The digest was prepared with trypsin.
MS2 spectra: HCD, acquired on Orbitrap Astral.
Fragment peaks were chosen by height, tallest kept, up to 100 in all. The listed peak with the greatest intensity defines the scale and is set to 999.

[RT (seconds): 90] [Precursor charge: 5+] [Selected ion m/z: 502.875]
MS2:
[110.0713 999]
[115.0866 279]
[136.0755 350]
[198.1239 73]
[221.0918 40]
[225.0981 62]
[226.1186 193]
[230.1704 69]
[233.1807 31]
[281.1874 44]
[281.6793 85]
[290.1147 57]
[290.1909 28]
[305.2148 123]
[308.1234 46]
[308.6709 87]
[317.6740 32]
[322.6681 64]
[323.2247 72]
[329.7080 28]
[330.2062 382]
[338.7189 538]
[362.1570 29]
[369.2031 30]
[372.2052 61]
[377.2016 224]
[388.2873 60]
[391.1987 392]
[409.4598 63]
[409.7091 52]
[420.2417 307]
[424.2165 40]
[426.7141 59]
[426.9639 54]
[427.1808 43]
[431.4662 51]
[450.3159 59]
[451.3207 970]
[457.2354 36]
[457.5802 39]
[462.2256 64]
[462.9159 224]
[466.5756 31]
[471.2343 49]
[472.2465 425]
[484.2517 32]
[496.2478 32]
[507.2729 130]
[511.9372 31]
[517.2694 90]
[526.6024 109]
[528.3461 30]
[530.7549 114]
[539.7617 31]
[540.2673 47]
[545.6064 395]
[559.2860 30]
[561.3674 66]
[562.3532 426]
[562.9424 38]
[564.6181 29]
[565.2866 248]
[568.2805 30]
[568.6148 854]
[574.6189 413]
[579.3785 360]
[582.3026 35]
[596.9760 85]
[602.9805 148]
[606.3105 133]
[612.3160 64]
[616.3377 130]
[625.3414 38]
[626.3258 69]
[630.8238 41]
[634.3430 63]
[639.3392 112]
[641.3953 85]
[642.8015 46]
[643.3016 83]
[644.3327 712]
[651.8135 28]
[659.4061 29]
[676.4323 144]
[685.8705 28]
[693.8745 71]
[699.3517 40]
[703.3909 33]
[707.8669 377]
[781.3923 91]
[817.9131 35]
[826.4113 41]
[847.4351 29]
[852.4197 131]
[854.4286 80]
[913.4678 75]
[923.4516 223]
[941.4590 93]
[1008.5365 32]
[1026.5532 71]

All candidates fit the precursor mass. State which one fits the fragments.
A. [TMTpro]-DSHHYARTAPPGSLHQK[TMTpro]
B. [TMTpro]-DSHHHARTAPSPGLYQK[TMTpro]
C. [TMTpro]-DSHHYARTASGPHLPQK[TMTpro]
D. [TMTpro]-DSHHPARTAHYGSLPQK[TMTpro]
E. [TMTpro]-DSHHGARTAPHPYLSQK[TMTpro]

D.

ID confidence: very strong
Peak annotations: 110.0713: immonium H, 451.3207: y1, 644.3327: b3, 338.7189: y3^2, 562.3532: y2-NH3, 472.2465: b10^3, 574.6189: b13^3, 545.6064: b12^3, 391.1987: b4^2, 330.2062: y3-NH3^2, 707.8669: b10^2, 579.3785: y2, 136.0755: immonium Y, 420.2417: b1, 226.1186: int(PQ), 676.4323: y3, 852.4197: b13-H2O^2, 507.2729: b2, 616.3377: a3, 305.2148: intact tag, 639.3392: b9^2, 526.6024: b11^3, 781.3923: b4, 281.6793: y2-NH3^2, 198.1239: int(PQ-CO), 626.3258: b3-H2O, 561.3674: y2-H2O, 612.3160: b14^3, 322.6681: b3^2, 634.3430: int(PARTAH), 225.0981: int(SH), 290.1147: int(YGS-H2O), 308.1234: int(YGS), 630.8238: b9-NH3^2, 221.0918: int(YG), 699.3517: b10-NH3^2, 817.9131: b12^2, 703.3909: y10^2, 369.2031: b7^3, 659.4061: y3-NH3, 362.1570: int(SHH), 290.1909: y2^2